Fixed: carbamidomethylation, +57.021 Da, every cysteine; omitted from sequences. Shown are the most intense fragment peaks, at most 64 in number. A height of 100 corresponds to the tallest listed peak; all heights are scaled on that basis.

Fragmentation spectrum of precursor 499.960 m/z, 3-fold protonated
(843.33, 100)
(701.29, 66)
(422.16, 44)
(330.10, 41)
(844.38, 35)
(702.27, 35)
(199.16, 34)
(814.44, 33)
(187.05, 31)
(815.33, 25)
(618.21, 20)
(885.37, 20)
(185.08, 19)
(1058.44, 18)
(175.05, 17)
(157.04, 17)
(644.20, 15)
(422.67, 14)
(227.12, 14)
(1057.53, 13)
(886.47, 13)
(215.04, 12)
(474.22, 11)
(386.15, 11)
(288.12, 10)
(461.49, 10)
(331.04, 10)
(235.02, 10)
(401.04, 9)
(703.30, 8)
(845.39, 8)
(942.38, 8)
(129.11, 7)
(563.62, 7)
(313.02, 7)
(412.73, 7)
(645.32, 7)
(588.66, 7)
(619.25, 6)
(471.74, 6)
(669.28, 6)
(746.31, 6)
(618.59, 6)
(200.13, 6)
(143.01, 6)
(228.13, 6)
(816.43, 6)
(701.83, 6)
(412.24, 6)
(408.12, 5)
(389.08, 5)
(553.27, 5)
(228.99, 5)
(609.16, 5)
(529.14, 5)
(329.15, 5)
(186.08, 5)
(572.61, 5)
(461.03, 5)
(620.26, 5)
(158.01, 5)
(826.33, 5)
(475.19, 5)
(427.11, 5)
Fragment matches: y_1 = 175.05; y_5 = 618.21; y_6 = 746.31; y_7 = 843.33; y_7^2 = 422.16; y_8 = 942.38; y_8^2 = 471.74; y_9 = 1057.53; y_9^2 = 529.14; b_2 = 227.12; y_1-H2O = 157.04; a_2 = 199.16; y_7+i = 844.38
Proposed peptide: IITLDVPQSLKDR [high]
PTMs: none
Molecular formula: C66H116N18O21
Calculated monoisotopic mass: 1496.8562 Da
Matched intensity: 35%
Bond coverage: 7 of 12
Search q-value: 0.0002
Organism: Trichodesmium erythraeum
Measured neutral mass: 1496.858 Da

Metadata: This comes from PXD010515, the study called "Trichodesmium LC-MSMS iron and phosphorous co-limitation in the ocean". Derived from Trichodesmium erythraeum IMS101. Recorded for this sample: strain: IMS101. The enzyme used for digestion was trypsin. What were the spectra measured on? Orbitrap Fusion. Fragment tolerance: 0.5 m/z.